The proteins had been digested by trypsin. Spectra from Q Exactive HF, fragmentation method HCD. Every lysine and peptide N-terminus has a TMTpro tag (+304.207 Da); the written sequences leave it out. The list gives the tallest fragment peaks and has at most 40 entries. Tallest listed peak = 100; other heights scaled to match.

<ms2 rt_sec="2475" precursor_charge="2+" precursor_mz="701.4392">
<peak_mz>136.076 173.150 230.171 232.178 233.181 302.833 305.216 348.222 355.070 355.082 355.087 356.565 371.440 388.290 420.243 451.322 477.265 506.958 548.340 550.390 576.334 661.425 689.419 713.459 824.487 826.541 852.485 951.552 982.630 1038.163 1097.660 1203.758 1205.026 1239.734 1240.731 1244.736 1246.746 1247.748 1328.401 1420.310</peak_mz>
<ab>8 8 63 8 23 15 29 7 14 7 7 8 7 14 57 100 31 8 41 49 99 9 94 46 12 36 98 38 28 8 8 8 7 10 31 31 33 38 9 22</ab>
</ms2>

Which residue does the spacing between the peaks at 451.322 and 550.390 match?
The peaks are 99.068 apart, matching valine (V) with residue mass 99.068.

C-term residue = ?
K, that is, lysine.

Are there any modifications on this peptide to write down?
No modifications to list.

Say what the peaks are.
imm(Y) = 136.076; tag ion = 305.216; b(1) = 420.243; y(1) = 451.322; b(2) = 477.265; a(3) = 548.340; y(2) = 550.390; b(3) = 576.334; a(4) = 661.425; b(4) = 689.419; y(3) = 713.459; a(5) = 824.487; y(4) = 826.541; b(5) = 852.485; b(6) = 951.552; y(6) = 982.630

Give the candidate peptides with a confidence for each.
DGVLYVK [99%]